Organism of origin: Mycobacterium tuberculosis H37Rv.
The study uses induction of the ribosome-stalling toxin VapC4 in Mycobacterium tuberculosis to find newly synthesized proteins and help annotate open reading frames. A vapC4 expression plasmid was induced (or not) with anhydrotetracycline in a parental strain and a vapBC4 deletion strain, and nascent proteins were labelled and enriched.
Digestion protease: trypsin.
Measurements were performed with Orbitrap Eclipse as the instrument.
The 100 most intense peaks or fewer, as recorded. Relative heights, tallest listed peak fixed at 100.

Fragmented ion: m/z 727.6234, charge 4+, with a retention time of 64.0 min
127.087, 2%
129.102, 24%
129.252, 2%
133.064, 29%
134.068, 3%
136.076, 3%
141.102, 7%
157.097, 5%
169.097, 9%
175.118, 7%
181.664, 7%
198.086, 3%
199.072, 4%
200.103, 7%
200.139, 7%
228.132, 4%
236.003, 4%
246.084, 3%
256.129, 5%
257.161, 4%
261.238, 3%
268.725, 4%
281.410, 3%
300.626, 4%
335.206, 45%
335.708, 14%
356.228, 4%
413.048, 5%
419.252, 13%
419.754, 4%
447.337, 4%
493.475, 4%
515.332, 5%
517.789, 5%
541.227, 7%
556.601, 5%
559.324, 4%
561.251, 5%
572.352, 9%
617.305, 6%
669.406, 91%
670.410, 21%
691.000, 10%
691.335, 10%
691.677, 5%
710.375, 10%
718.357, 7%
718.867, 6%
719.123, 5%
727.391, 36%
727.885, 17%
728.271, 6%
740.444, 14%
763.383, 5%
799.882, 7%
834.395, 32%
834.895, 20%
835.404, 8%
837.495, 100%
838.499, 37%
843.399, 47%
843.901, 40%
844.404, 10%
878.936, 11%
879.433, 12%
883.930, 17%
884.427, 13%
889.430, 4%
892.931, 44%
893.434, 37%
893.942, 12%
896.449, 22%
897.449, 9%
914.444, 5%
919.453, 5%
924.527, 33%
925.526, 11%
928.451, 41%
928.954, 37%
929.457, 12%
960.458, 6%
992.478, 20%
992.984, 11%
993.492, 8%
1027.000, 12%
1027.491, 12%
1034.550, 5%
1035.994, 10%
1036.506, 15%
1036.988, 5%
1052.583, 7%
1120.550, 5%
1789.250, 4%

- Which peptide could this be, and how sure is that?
  VGAKPAGEADPYRDNGSVAQSPAPGGLGIR (almost certain, 99%)

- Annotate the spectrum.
  129.10 = a2, 136.08 = immonium Y, 141.10 = PA-CO internal, 157.10 = b2, 169.10 = PA internal, 175.12 = y1, 200.10 = AQ internal, 200.14 = a3, 228.13 = b3, 256.13 = SPA internal, 257.16 = GAK internal, 335.21 = y7^2, 335.71 = y7^2 13C, 356.23 = b4, 419.25 = y9^2, 419.75 = y9^2 13C, 515.33 = y5, 517.79 = y11-H2O^2, 541.23 = PAGEAD internal, 572.35 = y6, 669.41 = y7, 670.41 = y7 13C, 691.00 = b21^3, 691.34 = b21^3 13C, 710.38 = b8, 740.44 = y8, 799.88 = b16^2, 834.40 = b17-H2O^2, 834.90 = b17-H2O^2 13C, 835.40 = b17-H2O^2 13C2, 837.50 = y9, 838.50 = y9 13C, 843.40 = b17^2, 843.90 = b17^2 13C, 844.40 = b17^2 13C2, 883.93 = b18-H2O^2, 884.43 = b18-H2O^2 13C, 892.93 = b18^2, 893.43 = b18^2 13C, 893.94 = b18^2 13C2, 896.45 = b10, 897.45 = b10 13C, 919.45 = b19-H2O^2, 924.53 = y10, 925.53 = y10 13C, 928.45 = b19^2, 928.95 = b19^2 13C, 929.46 = b19^2 13C2, 992.48 = b20^2, 992.98 = b20^2 13C, 993.49 = b20^2 13C2, 1027.00 = b21-H2O^2, 1035.99 = b21^2, 1052.58 = y11

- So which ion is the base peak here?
  The signal at m/z 837.495 corresponds to y9, namely the last 9 residues (PAPGGLGIR), charge 1+.